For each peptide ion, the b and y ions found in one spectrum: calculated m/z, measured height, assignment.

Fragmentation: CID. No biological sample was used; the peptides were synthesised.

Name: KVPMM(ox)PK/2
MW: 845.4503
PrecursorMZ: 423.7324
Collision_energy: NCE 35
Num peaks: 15
147.11 1 y1
228.17 10 b2
244.17 2 y2
261.62 1 y4²⁺
310.15 4 y5²⁺
325.22 1 b3
350.68 1 b6²⁺
359.68 1 y6²⁺
391.20 1 y3
456.26 1 b4
522.24 1 y4
603.30 2 b5
619.29 100 y5
700.35 1 b6
718.36 20 y6

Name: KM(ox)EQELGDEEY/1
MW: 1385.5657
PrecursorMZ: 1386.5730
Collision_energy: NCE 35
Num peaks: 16
405.18 1 b3
440.17 1 y3
533.24 3 b4
555.19 1 y4
612.21 2 y5
662.28 11 b5
725.30 9 y6
775.37 28 b6
832.39 9 b7
854.34 6 y7
947.41 100 b8
982.40 17 y8
1076.46 41 b9
1111.44 9 y9
1205.50 91 b10
1258.48 12 y10

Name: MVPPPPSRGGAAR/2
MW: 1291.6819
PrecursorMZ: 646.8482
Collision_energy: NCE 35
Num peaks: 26
231.12 1 b2
246.16 1 y2
294.17 1 y6²⁺
317.19 1 y3
328.17 1 b3
374.21 1 y4
386.21 1 y8²⁺
425.22 1 b4
431.24 2 y5
434.74 4 y9²⁺
460.24 1 b9²⁺
483.27 5 y10²⁺
531.79 100 y11²⁺
559.79 1 b12²⁺
587.34 1 y6
619.33 4 b6
674.37 1 y7
771.42 1 y8
862.46 1 b8
868.47 2 y9
919.48 1 b9
965.53 4 y10
976.50 1 b10
1047.54 1 b11
1062.58 3 y11
1118.58 3 b12

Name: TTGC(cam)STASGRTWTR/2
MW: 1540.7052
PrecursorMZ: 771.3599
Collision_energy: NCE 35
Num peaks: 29
260.12 16 b3
276.17 32 y2
420.15 28 b4
432.23 19 y7²⁺
462.25 52 y3
467.75 40 y8²⁺
490.22 30 b10²⁺
507.19 8 b5
518.27 20 y9²⁺
561.79 36 y10²⁺
563.29 65 y4
608.23 98 b6
633.78 3 b12²⁺
641.80 67 y11²⁺
670.31 66 y12²⁺
679.27 15 b7
684.30 66 b13²⁺
719.39 54 y5
720.84 43 y13²⁺
766.30 19 b8
863.45 33 y7
934.49 19 y8
979.43 87 b10
1080.47 42 b11
1122.57 28 y10
1266.55 35 b12
1282.60 15 y11
1339.62 31 y12
1367.60 100 b13

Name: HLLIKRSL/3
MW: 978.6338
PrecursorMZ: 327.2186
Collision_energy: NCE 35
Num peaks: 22
110.07 36 imm. H
126.08 1 b2²⁺
132.10 5 y1
182.62 1 b3²⁺
188.12 1 y3²⁺
219.13 6 y2
239.16 1 b4²⁺
251.15 85 b2
252.17 32 y4²⁺
303.21 1 b5²⁺
308.71 25 y5²⁺
364.23 88 b3
365.25 75 y6²⁺
375.24 69 y3
381.26 13 b6²⁺
421.79 94 y7²⁺
424.78 27 b7²⁺
477.32 23 b4
503.33 100 y4
605.41 1 b5
616.41 47 y5
729.50 2 y6

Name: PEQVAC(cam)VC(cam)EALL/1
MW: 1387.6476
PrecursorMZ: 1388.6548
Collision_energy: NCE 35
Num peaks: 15
454.23 6 b4
525.27 12 b5
605.30 1 y5
685.30 11 b6
704.36 1 y6
784.37 20 b7
864.40 1 y7
935.43 2 y8
944.40 10 b8
1034.50 1 y9
1073.44 25 b9
1144.48 62 b10
1162.56 2 y10
1257.56 100 b11
1291.60 1 y11

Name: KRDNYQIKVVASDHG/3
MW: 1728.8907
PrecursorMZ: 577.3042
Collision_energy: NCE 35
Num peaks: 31
208.08 1 y4²⁺
213.10 18 y2
285.20 7 b2
293.14 4 y6²⁺
328.13 8 y3
339.17 6 b5²⁺
400.23 12 b3
403.20 10 b6²⁺
406.72 17 y8²⁺
415.16 19 y4
459.74 27 b7²⁺
463.26 12 y9²⁺
486.19 42 y5
514.27 18 b4
523.79 73 b8²⁺
527.29 19 y10²⁺
585.26 33 y6
622.86 7 b10²⁺
658.38 8 b11²⁺
677.34 6 b5
684.33 100 y7
701.89 7 b12²⁺
723.35 13 y13²⁺
759.41 55 b13²⁺
801.41 4 y14²⁺
805.40 11 b6
812.43 54 y8
918.48 26 b7
925.51 17 y9
1053.57 1 y10
1145.64 1 b9